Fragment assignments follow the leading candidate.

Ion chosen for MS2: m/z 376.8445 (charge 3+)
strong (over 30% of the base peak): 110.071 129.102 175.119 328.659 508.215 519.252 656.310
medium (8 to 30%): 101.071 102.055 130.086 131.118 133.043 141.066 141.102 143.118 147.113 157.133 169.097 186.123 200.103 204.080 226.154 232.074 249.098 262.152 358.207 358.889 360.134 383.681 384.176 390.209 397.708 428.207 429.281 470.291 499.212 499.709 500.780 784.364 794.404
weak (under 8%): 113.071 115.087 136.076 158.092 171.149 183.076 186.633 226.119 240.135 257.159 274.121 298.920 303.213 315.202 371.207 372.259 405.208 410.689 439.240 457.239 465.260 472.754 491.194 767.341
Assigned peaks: 175.119 is y1 +R; 262.152 is y2 +S; 390.209 is y3 +Q; 519.252 is y4 +E; 656.310 is y5 +H; 328.659 is y5++; 784.364 is y6 +Q; 428.207 is y7++ +A; 274.121 is b2 +IC(cam); 158.092 is y1-NH3; 767.341 is y6-NH3; 383.681 is y6-H2O++; 384.176 is y6-NH3++; 499.212 is y8-H2O++; 499.709 is y8-NH3++; 200.103 is int(AQ); 204.080 is int(C(cam)A-CO); 232.074 is int(C(cam)A); 360.134 is int(C(cam)AQ); 101.071 is immonium Q; 102.055 is immonium E; 110.071 is immonium H; 133.043 is immonium C(cam)
ID: IC(cam)AQHEQSR, probability 0.99
Cleavages seen: 7 of 8; Organism: Mus musculus

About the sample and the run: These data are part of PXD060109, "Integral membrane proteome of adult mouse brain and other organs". Sample species: Mus musculus. Recorded for this sample: genotype: wild type; material: lung; extract: integral membrane fraction (carbonate-extracted); time: adult. Enzymatic digestion was performed using trypsin.